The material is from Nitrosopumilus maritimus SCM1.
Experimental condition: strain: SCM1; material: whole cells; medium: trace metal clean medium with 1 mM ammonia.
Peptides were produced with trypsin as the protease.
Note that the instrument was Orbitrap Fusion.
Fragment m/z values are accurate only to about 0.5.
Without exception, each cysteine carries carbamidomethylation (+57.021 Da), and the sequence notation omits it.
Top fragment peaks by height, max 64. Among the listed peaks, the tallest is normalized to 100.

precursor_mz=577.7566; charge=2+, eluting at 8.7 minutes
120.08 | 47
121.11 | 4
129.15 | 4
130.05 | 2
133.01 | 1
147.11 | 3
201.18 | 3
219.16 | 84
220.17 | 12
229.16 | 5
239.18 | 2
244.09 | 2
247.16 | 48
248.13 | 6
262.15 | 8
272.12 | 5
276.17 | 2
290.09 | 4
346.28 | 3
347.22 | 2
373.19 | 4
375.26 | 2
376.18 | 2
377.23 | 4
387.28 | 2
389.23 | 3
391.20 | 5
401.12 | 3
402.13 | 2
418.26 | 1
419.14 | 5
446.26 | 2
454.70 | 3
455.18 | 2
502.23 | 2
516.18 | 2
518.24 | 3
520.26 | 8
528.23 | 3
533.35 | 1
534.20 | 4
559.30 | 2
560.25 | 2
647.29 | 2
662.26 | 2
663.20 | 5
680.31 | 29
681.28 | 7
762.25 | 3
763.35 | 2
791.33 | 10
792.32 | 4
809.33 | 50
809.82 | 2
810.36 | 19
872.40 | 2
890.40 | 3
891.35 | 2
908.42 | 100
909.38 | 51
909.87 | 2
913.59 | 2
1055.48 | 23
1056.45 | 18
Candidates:
  VFVECEEDK (0.99)
PTMs: only the fixed ones
Elemental formula: C49H75N11O19S
Theoretical neutral mass: 1153.4961 Da
Error: +2.2 ppm
Intensity explained: 80%
Protein: Uncharacterized protein (Nmar_1483, A9A4S5)
Location: 66-74
Species: Nitrosopumilus maritimus
Observed mass: 1153.499 Da
Stretches of unproven order: none
Identified fragments: 120.08 -> F immonium; 129.15 -> y(1)-H2O; 147.11 -> y(1); 219.16 -> a(2); 229.16 -> b(2)-H2O; 247.16 -> b(2); 262.15 -> y(2); 346.28 -> b(3); 373.19 -> y(3)-H2O; 391.20 -> y(3); 454.70 -> y(7)^2+; 520.26 -> y(4); 528.23 -> y(8)^2+; 663.20 -> y(5)-NH3; 680.31 -> y(5); 681.28 -> y(5) isotope; 791.33 -> y(6)-H2O; 809.33 -> y(6); 890.40 -> y(7)-H2O; 908.42 -> y(7); 909.38 -> y(7) isotope; 1055.48 -> y(8); 1056.45 -> y(8) isotope